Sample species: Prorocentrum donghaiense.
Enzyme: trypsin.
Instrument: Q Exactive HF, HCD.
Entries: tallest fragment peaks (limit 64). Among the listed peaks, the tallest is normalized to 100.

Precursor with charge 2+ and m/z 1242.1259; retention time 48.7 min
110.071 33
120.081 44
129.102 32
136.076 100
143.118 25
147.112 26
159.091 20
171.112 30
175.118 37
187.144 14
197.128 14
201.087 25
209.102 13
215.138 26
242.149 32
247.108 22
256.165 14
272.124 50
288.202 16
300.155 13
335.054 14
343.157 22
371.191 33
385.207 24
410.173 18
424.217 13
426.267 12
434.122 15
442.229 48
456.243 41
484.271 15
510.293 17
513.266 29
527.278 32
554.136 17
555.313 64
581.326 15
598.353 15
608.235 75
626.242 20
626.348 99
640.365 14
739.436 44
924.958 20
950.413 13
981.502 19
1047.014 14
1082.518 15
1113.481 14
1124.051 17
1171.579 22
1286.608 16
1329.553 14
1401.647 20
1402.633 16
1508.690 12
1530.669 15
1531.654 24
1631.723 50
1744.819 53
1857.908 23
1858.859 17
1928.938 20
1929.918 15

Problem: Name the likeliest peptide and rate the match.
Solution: AVAEALAIITEDDNREHLM[Oxidation]ATIA
Chance of being right: 99%

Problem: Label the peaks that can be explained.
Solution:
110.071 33 immonium H
120.081 44 ?
129.102 32 ?
136.076 100 ?
143.118 25 a2
147.112 26 ?
159.091 20 ?
171.112 30 b2
175.118 37 ?
187.144 14 ?
197.128 14 ?
201.087 25 ?
209.102 13 ?
215.138 26 ?
242.149 32 b3
247.108 22 ?
256.165 14 internal-ALA
272.124 50 internal-AEA
288.202 16 ?
300.155 13 internal-VAE
335.054 14 ?
343.157 22 ?
371.191 33 b4
385.207 24 internal-AEAL
410.173 18 ?
424.217 13 b5-H2O
426.267 12 ?
434.122 15 ?
442.229 48 b5
456.243 41 ?
484.271 15 ?
510.293 17 ?
513.266 29 ?
527.278 32 ?
554.136 17 ?
555.313 64 b6
581.326 15 ?
598.353 15 a7
608.235 75 ?
626.242 20 ?
626.348 99 b7
640.365 14 ?
739.436 44 b8
924.958 20 b17^2
950.413 13 ?
981.502 19 b18^2
1047.014 14 ?
1082.518 15 ?
1113.481 14 ?
1124.051 17 ?
1171.579 22 y10
1286.608 16 y11
1329.553 14 ?
1401.647 20 y12
1402.633 16 ?
1508.690 12 ?
1530.669 15 y13
1531.654 24 ?
1631.723 50 y14
1744.819 53 y15
1857.908 23 y16
1858.859 17 ?
1928.938 20 y17
1929.918 15 ?

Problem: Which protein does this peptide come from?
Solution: Dynein regulatory complex protein 10 (PCOR1329_LOCUS56066, A0ABN9VAS9, Prorocentrum cordatum), residues 327 to 349.

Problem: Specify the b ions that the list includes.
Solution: b2, b3, b4, b5, b6, b7, b8, b17 and b18.

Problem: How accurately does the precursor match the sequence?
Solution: Calc. m/z 1242.1260, error 0.0 ppm.